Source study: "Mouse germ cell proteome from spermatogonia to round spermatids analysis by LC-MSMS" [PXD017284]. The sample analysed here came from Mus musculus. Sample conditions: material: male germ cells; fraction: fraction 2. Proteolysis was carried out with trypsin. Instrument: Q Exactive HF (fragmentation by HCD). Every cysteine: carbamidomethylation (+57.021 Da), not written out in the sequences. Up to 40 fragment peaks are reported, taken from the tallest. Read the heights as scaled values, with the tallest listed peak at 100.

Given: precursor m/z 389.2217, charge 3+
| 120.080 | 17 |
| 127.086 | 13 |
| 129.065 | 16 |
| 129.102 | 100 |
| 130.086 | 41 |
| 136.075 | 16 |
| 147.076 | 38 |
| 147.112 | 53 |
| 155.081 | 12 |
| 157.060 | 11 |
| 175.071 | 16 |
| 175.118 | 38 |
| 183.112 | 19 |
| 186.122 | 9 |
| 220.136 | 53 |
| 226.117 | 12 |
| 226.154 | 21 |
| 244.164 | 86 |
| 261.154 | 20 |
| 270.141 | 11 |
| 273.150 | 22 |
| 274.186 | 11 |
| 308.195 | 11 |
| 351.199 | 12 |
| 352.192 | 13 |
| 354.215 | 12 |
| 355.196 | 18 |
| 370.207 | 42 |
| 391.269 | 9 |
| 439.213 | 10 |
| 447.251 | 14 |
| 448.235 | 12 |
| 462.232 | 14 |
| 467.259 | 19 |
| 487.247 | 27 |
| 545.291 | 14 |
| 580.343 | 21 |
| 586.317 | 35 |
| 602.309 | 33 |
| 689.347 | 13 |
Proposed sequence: SGKPPLVDQPK 0.99
Share of listed intensity explained: 52%
Bond coverage: 6 of 10
Protein's organism: Mus musculus
Neutral mass: 1164.643 Da
Residues the ladder does not order: S1-P4, D8-Q9
Fragment annotation: y1 at 147.112, y2 at 244.164, y4 at 487.247, y5 at 586.317, b4 at 370.207, b5 at 467.259, b6 at 580.343, y1-H2O at 129.102, y1-NH3 at 130.086, y2-H2O at 226.154, y3-H2O at 354.215, y3-NH3 at 355.196, b4-H2O at 352.192, internal PPL at 308.195